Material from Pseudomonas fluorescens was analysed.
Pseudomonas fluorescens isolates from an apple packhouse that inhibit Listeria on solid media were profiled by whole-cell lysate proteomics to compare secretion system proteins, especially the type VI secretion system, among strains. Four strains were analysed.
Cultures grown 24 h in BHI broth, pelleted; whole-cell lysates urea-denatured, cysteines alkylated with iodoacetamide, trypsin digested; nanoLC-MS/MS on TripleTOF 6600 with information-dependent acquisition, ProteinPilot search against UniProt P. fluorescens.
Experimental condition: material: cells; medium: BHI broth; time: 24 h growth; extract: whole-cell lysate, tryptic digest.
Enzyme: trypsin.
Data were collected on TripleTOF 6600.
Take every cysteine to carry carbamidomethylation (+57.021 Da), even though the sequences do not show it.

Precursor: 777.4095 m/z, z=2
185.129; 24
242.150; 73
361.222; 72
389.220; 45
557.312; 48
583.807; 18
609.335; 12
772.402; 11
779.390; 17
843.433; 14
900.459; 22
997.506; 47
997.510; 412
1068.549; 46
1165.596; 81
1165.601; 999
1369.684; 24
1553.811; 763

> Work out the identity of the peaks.
185.129 is b2; 242.150 is b3; 361.222 is a4; 389.220 is b4; 557.312 is b6; 609.335 is y5; 772.402 is y6; 843.433 is y7; 900.459 is y8; 997.510 is y9; 1068.549 is y10; 1165.601 is y11; 1369.684 is y13; 1553.811 is prec

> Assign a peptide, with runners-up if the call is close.
* ALGFPAPGAYSIYAR - 99%

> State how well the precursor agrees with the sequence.
Error +0.4 ppm vs. calculated m/z 777.4092.

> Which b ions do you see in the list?
b2, b3, b4 and b6.

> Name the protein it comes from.
Ferritin/DPS domain-containing protein (PS683_02548, A0A5E6X7P4), residues 72 to 86 (not unique: other genes encoding it, 7).

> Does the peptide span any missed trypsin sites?
No.